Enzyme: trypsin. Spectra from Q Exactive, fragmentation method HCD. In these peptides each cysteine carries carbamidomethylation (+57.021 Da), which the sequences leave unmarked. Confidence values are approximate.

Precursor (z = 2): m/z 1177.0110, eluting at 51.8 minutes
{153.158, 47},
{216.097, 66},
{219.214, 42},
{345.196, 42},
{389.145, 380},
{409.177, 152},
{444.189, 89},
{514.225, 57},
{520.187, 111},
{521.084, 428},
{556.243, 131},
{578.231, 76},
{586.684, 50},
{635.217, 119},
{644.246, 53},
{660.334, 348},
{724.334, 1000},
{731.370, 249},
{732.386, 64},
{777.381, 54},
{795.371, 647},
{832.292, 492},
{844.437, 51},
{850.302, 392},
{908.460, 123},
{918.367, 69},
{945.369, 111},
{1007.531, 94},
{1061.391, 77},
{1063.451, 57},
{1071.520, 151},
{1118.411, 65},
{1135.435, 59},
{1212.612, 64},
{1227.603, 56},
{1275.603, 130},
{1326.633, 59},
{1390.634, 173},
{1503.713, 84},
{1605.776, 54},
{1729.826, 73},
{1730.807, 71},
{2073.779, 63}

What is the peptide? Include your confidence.
(pyro)-QYNMDNTLDGFYIAPAFM(ox)DK (prob. 99%)

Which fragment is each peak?
int(NT) 216.097; b3 389.145; y3 409.177; b4 520.187; y4 556.243; int(PAFM(ox)D) 578.231; b5 635.217; y6-CH4SO 660.334; y6 724.334; y7-CH4SO 731.370; y7 795.371; b7-H2O 832.292; b7 850.302; y8 908.460; b8-H2O 945.369; b9-NH3 1061.391; y9 1071.520; b10-NH3 1118.411; b10 1135.435; y11 1275.603; y12-CH4SO 1326.633; y12 1390.634; y13 1503.713